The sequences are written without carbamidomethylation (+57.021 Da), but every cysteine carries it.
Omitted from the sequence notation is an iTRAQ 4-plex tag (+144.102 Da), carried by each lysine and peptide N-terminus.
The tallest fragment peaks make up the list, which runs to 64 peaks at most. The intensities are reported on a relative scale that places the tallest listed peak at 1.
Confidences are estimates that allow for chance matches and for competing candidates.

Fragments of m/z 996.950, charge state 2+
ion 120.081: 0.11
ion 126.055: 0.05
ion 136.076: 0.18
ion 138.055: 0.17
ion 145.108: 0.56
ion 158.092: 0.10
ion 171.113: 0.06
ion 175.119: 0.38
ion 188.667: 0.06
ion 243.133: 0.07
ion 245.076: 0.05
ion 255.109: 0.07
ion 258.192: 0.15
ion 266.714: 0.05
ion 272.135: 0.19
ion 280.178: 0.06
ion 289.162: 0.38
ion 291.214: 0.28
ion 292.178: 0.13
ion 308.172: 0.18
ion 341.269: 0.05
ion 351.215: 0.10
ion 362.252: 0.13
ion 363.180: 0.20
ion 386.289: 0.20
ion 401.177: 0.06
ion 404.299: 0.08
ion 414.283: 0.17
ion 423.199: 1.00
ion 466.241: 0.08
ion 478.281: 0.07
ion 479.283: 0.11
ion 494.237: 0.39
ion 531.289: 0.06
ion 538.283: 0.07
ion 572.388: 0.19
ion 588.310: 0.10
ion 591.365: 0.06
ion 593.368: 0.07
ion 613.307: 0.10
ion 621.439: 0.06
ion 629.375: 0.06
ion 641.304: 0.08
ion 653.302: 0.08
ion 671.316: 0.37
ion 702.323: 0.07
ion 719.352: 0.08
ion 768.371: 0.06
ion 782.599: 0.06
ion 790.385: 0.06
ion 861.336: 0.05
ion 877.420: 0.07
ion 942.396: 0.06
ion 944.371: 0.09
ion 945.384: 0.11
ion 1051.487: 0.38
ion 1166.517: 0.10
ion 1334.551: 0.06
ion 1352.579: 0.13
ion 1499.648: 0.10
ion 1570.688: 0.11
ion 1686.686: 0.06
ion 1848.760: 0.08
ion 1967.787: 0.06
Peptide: YDAFGEDSSSAMGIENR
Probability: 90%
Chemical formula: C80[13C]3H125N22[15N]O32S | Monoisotopic mass: 1991.8653 Da | Explained intensity: 60% | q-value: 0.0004 | Source protein: Nucleolar protein 58 (Nop58, Q6DFW4) | Order not fixed by the main ion series: G5-E6, I14-E15
Identified fragments: y1 (175.119), y2 (289.162), y4 (531.289), y5 (588.310), y6 (719.352), y7 (790.385), y8 (877.420), y10 (1051.487), y11 (1166.517), y13 (1352.579), y14 (1499.648), y15 (1570.688), b1 (308.172), b2 (423.199), b3 (494.237), b4 (641.304), b7 (942.396), y1-NH3 (158.092), y2-NH3 (272.135), y3-NH3 (401.177), y6-NH3 (702.323), y13-H2O (1334.551), a1 (280.178), a3 (466.241), a4 (613.307), int. GI (171.113), int. IE (243.133), int. ED (245.076), Imm-F (120.081), Imm-Y (136.076), cleaved tag (145.108)

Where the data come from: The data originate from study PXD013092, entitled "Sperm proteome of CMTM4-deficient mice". Species of origin: Mus musculus. Recorded for this sample: material: sperm; itraq mix: Cmtm4 knockout and wild type. The protease used was trypsin. Measurements were performed with Q Exactive as the instrument.